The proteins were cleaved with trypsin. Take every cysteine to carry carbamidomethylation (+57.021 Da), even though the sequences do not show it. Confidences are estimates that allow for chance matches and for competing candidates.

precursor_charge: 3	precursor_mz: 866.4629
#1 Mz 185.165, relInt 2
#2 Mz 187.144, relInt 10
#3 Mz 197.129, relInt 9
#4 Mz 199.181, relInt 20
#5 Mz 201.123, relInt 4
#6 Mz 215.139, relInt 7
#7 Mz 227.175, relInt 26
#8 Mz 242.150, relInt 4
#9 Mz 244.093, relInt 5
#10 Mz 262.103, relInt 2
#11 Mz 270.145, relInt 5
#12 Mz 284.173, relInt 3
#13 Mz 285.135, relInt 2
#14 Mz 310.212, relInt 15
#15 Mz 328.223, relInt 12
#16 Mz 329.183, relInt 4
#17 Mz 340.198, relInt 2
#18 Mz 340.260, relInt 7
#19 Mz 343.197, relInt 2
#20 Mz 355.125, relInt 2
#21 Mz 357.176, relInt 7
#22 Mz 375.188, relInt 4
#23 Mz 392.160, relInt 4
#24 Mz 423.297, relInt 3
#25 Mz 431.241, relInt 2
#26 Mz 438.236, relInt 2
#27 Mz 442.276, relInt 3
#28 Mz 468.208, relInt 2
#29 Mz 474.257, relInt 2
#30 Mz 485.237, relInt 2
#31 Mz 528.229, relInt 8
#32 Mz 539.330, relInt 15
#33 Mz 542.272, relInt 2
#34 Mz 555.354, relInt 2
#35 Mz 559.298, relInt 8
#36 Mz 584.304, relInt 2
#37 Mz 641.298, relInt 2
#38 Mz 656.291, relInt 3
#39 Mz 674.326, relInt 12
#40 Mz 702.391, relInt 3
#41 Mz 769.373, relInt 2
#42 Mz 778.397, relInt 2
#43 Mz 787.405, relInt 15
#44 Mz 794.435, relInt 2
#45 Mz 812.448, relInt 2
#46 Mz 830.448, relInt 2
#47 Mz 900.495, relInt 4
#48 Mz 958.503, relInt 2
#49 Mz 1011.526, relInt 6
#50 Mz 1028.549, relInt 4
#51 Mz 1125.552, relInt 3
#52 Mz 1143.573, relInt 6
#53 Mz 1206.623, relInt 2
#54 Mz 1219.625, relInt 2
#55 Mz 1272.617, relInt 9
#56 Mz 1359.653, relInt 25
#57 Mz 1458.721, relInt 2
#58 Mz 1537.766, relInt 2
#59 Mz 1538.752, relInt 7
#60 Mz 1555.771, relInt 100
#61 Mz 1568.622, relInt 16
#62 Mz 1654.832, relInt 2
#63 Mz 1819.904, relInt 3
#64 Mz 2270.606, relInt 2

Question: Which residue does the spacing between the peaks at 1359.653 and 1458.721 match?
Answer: A difference of 99.068 is observed; it matches valine (V), residue mass 99.068.

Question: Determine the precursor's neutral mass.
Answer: From (m/z − 1.00728) × 3 we get 2596.367 Da.

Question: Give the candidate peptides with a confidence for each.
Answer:
* LLTLQSSSLVPVSEDQIIDQFHK (confidence 99%)

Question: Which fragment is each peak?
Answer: {"LT-CO internal": 187.14, "VP internal": 197.13, "a2": 199.18, "SL internal": 201.12, "LT internal": 215.14, "b2": 227.18, "LQ internal": 242.15, "DQ internal": 244.09, "SSS internal": 262.10, "y2": 284.17, "FH internal": 285.14, "b3-H2O": 310.21, "b3": 328.22, "LQS internal": 329.18, "TLQ internal": 343.20, "DQI internal": 357.18, "SSSL internal": 375.19, "b4-H2O": 423.30, "y3": 431.24, "PVSED internal": 528.23, "y4-NH3": 542.27, "y4": 559.30, "PVSEDQ internal": 656.29, "y5": 674.33, "y13^2": 778.40, "y6": 787.41, "b8-H2O": 812.45, "y7": 900.50, "y8-NH3": 1011.53, "y8": 1028.55, "y9": 1143.57, "y10": 1272.62, "y11": 1359.65, "y12": 1458.72, "y13-H2O": 1537.77, "y13-NH3": 1538.75, "y13": 1555.77, "y14": 1654.83}

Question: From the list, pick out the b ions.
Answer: b2 and b3.

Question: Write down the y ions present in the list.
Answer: y2, y3, y4, y5, y6, y7, y8, y9, y10, y11, y12, y13 and y14.

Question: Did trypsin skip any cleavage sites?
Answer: None present.